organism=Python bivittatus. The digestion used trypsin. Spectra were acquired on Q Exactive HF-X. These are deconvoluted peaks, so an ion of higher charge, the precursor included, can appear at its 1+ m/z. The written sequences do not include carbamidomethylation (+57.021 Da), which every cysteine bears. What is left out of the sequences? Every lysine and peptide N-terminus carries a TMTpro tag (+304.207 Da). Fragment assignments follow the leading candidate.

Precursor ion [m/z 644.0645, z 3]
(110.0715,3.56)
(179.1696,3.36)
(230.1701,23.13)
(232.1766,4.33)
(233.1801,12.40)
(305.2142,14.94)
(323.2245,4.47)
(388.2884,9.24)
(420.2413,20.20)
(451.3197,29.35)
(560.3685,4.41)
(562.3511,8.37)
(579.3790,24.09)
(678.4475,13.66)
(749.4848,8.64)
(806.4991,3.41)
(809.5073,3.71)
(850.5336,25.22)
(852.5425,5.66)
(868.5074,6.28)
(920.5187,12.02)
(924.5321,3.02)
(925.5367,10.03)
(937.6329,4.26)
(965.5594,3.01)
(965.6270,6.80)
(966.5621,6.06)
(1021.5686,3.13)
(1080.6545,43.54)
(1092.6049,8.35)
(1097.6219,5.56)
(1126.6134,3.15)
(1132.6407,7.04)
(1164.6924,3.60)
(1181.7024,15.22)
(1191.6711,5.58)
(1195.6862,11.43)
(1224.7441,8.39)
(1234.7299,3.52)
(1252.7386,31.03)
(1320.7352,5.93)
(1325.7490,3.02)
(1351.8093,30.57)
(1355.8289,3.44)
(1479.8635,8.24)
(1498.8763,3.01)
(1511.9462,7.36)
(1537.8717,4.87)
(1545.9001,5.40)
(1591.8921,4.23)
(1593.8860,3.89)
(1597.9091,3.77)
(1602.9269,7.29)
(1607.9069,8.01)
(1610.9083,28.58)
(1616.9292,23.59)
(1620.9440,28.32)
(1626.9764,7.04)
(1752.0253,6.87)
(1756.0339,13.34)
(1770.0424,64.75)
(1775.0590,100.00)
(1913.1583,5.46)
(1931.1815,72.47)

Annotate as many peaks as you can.
b4 1080.6545 | b6 1252.7386 | b7 1351.8093 | y1 451.3197 | y5 850.5336 | y2 579.3790 | b1 420.2413 | b5 1181.7024 | whole tag 305.2142 | y3 678.4475 | y4 749.4848 | a6 1224.7441 | y2-NH3 562.3511 | b8 1479.8635 | b3 965.6270 | b2 852.5425 | a3 937.6329 | b6-H2O 1234.7299 | y6 965.5594

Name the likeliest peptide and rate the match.
DKIDTAVQK
Assignment confidence: near certain, 99%

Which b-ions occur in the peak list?
b1, b2, b3, b4, b5, b6, b7 and b8.

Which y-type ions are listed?
y1, y2, y3, y4, y5 and y6.